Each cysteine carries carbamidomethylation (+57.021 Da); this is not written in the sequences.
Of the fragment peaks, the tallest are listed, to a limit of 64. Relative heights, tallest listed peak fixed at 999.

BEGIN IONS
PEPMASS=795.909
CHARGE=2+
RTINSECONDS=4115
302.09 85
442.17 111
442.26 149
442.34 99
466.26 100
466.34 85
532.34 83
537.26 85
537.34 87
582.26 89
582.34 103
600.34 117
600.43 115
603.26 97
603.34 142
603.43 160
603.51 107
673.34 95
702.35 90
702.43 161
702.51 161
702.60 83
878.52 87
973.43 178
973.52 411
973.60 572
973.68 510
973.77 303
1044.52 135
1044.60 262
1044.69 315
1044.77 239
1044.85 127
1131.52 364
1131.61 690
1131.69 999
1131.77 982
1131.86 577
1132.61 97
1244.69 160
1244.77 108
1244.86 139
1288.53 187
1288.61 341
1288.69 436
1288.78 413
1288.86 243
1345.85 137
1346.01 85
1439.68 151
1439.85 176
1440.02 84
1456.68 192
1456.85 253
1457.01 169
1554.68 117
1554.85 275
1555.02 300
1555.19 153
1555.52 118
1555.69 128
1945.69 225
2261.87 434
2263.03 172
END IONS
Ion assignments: y(4) at 532.34 | y(5) at 603.43 | y(6) at 702.43 | y(9) at 973.60 | y(10) at 1044.69 | y(11) at 1131.69 | y(12) at 1244.69 | y(13) at 1345.85 | y(13)++ at 673.34 | b(5)-H2O at 442.26 | b(7)-H2O at 600.34
Match: SGTTISAGDVVAFTHK
How sure: 90%
Close rivals: none
PTMs: none
Elemental formula: C69H111N19O24
Theoretical neutral mass: 1589.8049 Da
Share of listed intensity explained: 20%
Cleavages seen: 8 of 15
Protein: DNA-directed RNA polymerase subunit beta' (rpoC, Q6MRX5)
Protein positions: 709-724
Neutral mass: 1589.803 Da
Residues whose order the peaks leave open: S1-T3, G8-V10, F13-K16

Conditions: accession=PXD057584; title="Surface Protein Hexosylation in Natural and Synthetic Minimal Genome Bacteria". Species in the dataset: Mycoplasmoides genitalium G37 and Mycoplasma mycoides subsp. capri str. GM12. Recorded for this sample: strain: JCVI-Syn3A; material: membrane-enriched cell fraction; genotype: synthetic minimal genome; medium: SP4 medium with 3 mg/mL maltose; time: stationary phase; extract: trypsin/Lys-C digest, C18 cleanup. The protease used was trypsin. The mass spectrometer used for acquisition was LTQ Orbitrap Velos Pro. Fragment masses are of low resolution, good to about 0.5 m/z.